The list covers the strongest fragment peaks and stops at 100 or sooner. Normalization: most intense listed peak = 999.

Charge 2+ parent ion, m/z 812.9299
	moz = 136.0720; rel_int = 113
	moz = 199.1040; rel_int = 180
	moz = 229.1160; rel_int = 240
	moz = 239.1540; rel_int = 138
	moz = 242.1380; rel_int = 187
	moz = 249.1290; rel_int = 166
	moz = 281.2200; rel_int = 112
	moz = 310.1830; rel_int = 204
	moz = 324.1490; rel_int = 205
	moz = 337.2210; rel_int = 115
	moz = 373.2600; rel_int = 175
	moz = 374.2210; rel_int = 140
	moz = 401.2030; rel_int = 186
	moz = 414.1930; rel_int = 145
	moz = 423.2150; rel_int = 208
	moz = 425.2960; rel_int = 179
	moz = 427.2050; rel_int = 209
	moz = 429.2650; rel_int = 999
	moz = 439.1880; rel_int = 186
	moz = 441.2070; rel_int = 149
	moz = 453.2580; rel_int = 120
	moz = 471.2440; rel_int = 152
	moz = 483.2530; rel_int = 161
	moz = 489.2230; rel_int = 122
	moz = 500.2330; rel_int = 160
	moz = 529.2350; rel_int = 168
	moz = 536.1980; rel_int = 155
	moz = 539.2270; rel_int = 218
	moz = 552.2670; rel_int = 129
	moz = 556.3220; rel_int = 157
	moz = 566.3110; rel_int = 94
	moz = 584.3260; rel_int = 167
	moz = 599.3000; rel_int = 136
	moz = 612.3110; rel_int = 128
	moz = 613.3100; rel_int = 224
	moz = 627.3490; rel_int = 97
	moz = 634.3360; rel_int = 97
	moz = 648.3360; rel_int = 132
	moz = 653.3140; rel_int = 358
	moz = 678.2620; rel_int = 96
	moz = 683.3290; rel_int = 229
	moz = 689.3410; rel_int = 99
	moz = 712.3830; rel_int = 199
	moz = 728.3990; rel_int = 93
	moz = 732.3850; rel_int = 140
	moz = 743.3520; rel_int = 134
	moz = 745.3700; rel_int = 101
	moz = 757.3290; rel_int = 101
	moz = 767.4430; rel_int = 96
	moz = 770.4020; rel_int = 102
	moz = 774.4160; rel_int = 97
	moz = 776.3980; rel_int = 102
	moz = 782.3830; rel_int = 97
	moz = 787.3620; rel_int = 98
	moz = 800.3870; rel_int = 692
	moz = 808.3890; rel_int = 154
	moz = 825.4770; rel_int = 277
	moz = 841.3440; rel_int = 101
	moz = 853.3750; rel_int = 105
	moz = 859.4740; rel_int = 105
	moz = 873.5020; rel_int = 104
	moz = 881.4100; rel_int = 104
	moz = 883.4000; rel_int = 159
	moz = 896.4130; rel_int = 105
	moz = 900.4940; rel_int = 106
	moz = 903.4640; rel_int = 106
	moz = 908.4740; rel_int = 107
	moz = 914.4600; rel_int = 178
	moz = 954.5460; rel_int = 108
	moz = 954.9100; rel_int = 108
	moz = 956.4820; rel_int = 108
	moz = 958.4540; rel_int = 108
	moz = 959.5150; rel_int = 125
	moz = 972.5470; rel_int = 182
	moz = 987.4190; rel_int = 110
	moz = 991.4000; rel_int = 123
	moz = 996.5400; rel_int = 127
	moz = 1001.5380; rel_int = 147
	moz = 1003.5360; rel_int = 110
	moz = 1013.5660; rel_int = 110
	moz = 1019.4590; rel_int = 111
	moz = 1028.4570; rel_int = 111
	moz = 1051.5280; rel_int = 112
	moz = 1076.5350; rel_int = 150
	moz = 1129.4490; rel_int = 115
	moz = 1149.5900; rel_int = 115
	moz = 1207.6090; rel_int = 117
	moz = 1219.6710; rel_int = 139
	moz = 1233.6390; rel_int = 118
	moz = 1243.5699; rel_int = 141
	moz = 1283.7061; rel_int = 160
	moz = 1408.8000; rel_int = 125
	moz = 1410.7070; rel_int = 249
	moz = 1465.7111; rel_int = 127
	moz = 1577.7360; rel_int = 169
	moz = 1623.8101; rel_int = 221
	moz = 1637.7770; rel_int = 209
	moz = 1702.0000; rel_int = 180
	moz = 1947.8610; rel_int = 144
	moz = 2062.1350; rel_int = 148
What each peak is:
653.3140,y6
800.3870,y7
471.2440,b4
584.3260,b5
712.3830,b6
825.4770,b7
972.5470,b8
1410.7070,b12
423.2150,y4-H2O
782.3830,y7-H2O
566.3110,b5-H2O
954.5460,b8-H2O
Peptide: LVEEIQLFPDPEPV
Estimated confidence: fairly confident, 90%
Mods: none | Formula: C76H117N15O24 | Monoisotopic mass: 1623.8396 Da | From protein: Semaphorin-4A (SEMA4A, Q9H3S1) | Position in protein: 456-469 | Protein's organism: Homo sapiens

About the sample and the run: In terms of species, the sample is from Homo sapiens. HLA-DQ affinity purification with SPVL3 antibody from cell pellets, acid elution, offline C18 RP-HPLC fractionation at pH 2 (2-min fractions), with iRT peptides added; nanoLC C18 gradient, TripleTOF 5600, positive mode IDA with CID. No protease digestion was performed before the peptides were measured. These spectra were measured on TripleTOF 5600.